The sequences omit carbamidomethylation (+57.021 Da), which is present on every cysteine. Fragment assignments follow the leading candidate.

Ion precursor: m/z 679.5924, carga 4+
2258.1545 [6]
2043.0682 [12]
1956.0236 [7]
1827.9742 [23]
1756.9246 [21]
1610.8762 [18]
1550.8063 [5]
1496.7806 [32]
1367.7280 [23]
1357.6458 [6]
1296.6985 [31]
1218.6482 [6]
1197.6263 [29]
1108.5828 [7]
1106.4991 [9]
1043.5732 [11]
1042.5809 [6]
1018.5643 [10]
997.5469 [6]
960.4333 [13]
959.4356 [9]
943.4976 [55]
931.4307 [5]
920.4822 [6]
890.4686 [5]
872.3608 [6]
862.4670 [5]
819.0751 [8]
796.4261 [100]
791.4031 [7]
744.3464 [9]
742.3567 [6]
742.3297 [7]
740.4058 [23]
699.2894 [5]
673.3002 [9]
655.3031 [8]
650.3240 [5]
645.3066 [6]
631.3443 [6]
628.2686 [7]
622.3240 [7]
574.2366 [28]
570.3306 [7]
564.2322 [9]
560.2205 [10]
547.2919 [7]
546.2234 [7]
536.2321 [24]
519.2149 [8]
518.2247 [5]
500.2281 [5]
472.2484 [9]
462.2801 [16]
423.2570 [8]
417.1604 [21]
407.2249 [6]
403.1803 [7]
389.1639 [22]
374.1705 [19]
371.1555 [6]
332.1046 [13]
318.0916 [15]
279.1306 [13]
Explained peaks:
  279.1306 y(2)+
  407.2249 y(3)+
  740.4058 y(6)+
  997.5469 y(8)+
  1197.6263 y(10)+
  1296.6985 y(11)+
  1367.7280 y(12)+
  1496.7806 y(13)+
  1756.9246 y(15)+
  1827.9742 y(16)+
  1956.0236 y(17)+
  2043.0682 y(18)+
  574.2366 b(5)+
  673.3002 b(6)+
  959.4356 b(9)+
  1106.4991 b(10)+
  1108.5828 y(9)-H2O+
  796.4261 y(14)-H2O++
  655.3031 b(6)-H2O+
  742.3297 b(7)-H2O+
  645.3066 a(6)+
  931.4307 a(9)+
  462.2801 int. KPHV
Proposed peptide: LESEDVSQAFLEAVAEEKPHVKPY [near certain]
Modifications: none | Monoisotopic mass: 2714.3439 Da | Error: -1.3 ppm | Bond coverage: 14 of 23 | From protein: Isoform Del-1790 of Myosin light chain kinase, smooth muscle (MYLK, Q15746-6) | Protein positions: 1786-1809 | Taxon: Homo sapiens

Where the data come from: The material is from Homo sapiens. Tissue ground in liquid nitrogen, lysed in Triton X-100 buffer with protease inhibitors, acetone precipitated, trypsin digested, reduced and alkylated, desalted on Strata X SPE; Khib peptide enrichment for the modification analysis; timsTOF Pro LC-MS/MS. The digest was prepared with trypsin. MS instrument: timsTOF Pro. Fragment peaks have been charge-reduced to 1+ wherever their charge could be determined.